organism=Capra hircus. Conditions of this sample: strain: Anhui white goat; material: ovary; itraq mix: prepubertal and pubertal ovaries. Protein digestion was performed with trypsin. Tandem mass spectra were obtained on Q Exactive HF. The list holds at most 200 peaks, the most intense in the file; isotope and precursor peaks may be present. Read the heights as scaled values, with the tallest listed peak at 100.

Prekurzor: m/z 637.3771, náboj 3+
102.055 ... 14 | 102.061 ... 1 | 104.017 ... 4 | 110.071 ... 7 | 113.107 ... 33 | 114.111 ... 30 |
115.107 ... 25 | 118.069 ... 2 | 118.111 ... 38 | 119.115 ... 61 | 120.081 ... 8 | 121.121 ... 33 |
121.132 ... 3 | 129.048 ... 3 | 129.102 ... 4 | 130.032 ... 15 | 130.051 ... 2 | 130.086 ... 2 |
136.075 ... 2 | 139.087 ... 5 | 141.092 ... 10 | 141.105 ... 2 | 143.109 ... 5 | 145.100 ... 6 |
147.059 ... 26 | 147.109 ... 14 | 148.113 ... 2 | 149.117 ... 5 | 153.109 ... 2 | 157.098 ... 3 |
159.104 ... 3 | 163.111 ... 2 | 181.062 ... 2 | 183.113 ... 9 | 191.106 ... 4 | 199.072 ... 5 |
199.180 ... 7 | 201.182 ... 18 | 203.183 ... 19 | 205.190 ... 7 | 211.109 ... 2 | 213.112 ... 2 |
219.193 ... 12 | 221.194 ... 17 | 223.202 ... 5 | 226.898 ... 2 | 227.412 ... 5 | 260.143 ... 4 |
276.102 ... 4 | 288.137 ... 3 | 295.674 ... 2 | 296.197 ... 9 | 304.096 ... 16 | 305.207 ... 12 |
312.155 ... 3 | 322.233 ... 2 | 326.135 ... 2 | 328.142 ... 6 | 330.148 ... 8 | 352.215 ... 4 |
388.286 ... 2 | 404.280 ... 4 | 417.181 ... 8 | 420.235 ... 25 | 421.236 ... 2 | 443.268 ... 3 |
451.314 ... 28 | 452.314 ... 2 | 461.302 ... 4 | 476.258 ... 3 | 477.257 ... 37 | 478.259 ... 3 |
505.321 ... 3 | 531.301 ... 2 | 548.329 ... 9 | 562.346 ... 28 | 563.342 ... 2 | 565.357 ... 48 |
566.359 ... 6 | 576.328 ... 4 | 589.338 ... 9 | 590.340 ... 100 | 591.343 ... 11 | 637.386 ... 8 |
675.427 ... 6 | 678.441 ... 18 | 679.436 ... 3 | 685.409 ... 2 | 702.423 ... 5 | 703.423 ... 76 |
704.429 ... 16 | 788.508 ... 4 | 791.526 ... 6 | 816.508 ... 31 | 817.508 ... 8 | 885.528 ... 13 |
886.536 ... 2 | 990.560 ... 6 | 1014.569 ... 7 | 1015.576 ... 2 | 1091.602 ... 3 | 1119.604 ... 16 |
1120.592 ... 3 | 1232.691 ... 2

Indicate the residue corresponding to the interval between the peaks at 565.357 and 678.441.
It works out to 113.084, which fits leucine or isoleucine (L/I) (residue mass 113.084).

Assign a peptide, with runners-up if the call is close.
[iTRAQ8plex]-DGIILC[Propionamide]ELINK[iTRAQ8plex]
Reliability: 90%

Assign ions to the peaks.
y1	451.31
y2	565.36
y3	678.44
y4	791.53
b1	420.24
b2	477.26
b3	590.34
b4	703.42
b5	816.51
b6	990.56
b7	1119.60
b8	1232.69
y2-NH3	548.33
b4-H2O	685.41
a3	562.35
a4	675.43
a5	788.51
a7	1091.60
LC[Propionamide]-CO internal	260.14
LC[Propionamide] internal	288.14
C[Propionamide]E internal	304.10
imm(E)	102.06
tag reporter	113.11
tag reporter	114.11
tag reporter	115.11
tag reporter	118.11
tag reporter	119.12
tag reporter	121.12
b1 13C	421.24
y1 13C	452.31
b2 13C	478.26
y2 13C	566.36
b3 13C	591.34
b4 13C	704.43
b5 13C	817.51

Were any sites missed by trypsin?
None present.

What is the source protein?
Calponin (A0A8C2RUA0), residues 176 to 186 (not unique: other genes encoding it, 4).